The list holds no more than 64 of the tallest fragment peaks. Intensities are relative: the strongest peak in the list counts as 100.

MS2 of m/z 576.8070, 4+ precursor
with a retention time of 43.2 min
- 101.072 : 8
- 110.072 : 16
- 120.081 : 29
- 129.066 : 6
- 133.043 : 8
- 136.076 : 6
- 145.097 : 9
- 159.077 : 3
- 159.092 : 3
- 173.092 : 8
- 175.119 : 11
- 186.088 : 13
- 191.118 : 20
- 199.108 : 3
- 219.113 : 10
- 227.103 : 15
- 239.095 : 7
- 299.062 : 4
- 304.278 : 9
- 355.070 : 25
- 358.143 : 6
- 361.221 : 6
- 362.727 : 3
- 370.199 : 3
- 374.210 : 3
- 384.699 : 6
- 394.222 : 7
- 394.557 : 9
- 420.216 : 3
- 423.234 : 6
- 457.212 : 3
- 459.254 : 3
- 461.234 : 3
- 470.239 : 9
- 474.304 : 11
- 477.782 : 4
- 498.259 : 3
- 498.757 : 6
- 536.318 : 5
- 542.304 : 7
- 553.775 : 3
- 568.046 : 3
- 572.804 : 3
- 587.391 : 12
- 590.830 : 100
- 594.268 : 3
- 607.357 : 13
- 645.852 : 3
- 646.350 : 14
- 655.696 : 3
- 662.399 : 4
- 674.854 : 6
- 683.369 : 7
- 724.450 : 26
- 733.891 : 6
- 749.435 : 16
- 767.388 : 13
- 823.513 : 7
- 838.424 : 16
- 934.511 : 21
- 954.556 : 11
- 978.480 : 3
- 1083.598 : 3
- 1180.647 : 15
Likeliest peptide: TALHLAC(+57.02)ATGQPEMVHLLVSR
How sure: 99%
Alternatives: none found
Modified residues: carbamidomethylation on C7
Elemental formula: C99H166N30O29S2
Calculated monoisotopic mass: 2303.1878 Da
Precursor mass error: +4.8 ppm
Bonds covered: 16 of 20
Measured neutral mass: 2303.199 Da
Annotation:
- 101.072 : 8 (imm. Q)
- 110.072 : 16 (imm. H)
- 120.081 : 29 (unassigned)
- 129.066 : 6 (unassigned)
- 133.043 : 8 (imm. C(cam))
- 136.076 : 6 (unassigned)
- 145.097 : 9 (a2)
- 159.077 : 3 (TG internal)
- 159.092 : 3 (unassigned)
- 173.092 : 8 (b2)
- 175.119 : 11 (y1)
- 186.088 : 13 (GQ internal)
- 191.118 : 20 (unassigned)
- 199.108 : 3 (PE-CO internal)
- 219.113 : 10 (unassigned)
- 227.103 : 15 (PE internal)
- 239.095 : 7 (unassigned)
- 299.062 : 4 (unassigned)
- 304.278 : 9 (unassigned)
- 355.070 : 25 (unassigned)
- 358.143 : 6 (PEM internal)
- 361.221 : 6 (y3)
- 362.727 : 3 (y6++)
- 370.199 : 3 (unassigned)
- 374.210 : 3 (unassigned)
- 384.699 : 6 (unassigned)
- 394.222 : 7 (y10+++)
- 394.557 : 9 (y10+++ 13C)
- 420.216 : 3 (unassigned)
- 423.234 : 6 (b4)
- 457.212 : 3 (PEMV internal)
- 459.254 : 3 (unassigned)
- 461.234 : 3 (b9-H2O++)
- 470.239 : 9 (b9++)
- 474.304 : 11 (y4)
- 477.782 : 4 (y8++)
- 498.259 : 3 (unassigned)
- 498.757 : 6 (unassigned)
- 536.318 : 5 (b5)
- 542.304 : 7 (y9++)
- 553.775 : 3 (b11-H2O++)
- 568.046 : 3 (unassigned)
- 572.804 : 3 (unassigned)
- 587.391 : 12 (y5)
- 590.830 : 100 (y10++)
- 594.268 : 3 (PEMVH internal)
- 607.357 : 13 (b6)
- 645.852 : 3 (y11-H2O++)
- 646.350 : 14 (y11-NH3++)
- 655.696 : 3 (unassigned)
- 662.399 : 4 (unassigned)
- 674.854 : 6 (y12-NH3++)
- 683.369 : 7 (y12++)
- 724.450 : 26 (y6)
- 733.891 : 6 (y13++)
- 749.435 : 16 (unassigned)
- 767.388 : 13 (b7)
- 823.513 : 7 (y7)
- 838.424 : 16 (b8)
- 934.511 : 21 (unassigned)
- 954.556 : 11 (y8)
- 978.480 : 3 (b10-H2O)
- 1083.598 : 3 (y9)
- 1180.647 : 15 (y10)

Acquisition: The sample was prepared from Homo sapiens. Sample conditions: strain: U2OS; material: cells; method: Q Exactive HF; fraction: F6. Proteins were subjected to digestion with trypsin. Fragmentation mode: HCD.